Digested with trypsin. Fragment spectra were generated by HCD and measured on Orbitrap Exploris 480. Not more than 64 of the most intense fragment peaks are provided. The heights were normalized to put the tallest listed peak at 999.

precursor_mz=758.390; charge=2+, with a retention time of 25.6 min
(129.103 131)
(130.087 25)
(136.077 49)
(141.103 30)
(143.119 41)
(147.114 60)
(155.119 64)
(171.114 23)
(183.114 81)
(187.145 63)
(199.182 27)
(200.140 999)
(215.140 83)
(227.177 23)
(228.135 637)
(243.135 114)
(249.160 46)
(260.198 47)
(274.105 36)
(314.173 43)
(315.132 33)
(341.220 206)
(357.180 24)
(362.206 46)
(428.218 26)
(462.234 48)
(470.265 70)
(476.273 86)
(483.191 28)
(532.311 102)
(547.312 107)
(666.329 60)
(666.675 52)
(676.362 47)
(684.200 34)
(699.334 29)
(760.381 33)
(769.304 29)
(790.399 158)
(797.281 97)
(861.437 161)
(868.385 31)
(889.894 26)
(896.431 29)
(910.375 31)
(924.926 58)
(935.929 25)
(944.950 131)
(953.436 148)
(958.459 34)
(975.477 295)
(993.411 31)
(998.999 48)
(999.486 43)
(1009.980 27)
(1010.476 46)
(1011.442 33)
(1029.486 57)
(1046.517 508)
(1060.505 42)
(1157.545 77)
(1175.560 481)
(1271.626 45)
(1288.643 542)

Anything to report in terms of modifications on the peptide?
None.

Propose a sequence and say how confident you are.
NILEANANEASELK (secure)

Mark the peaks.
[(147.114, "y1"), (260.198, "y2"), (476.273, "y4"), (547.312, "y5"), (790.399, "y7"), (861.437, "y8"), (975.477, "y9"), (1046.517, "y10"), (1175.560, "y11"), (1288.643, "y12"), (228.135, "b2"), (341.220, "b3"), (470.265, "b4"), (129.103, "y1-18"), (130.087, "y1-17"), (958.459, "y9-17"), (1029.486, "y10-17"), (1157.545, "y11-18"), (1271.626, "y12-17"), (200.140, "a2"), (199.182, "int(IL-28)"), (215.140, "int(LE-28)"), (227.177, "int(IL)"), (243.135, "int(LE)"), (314.173, "int(LEA)"), (315.132, "int(EAN)"), (428.218, "int(LEAN)")]

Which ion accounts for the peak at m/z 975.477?
m/z 975.477 is due to y9, that is, the last 9 residues (NANEASELK), charge 1+.

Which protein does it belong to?
Hydrogenase accessory protein HypB (hypB, A0A4P6HM00, Solidesulfovibrio carbinolicus), residues 8 to 21.

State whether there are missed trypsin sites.
It has none.

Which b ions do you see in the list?
b2, b3 and b4.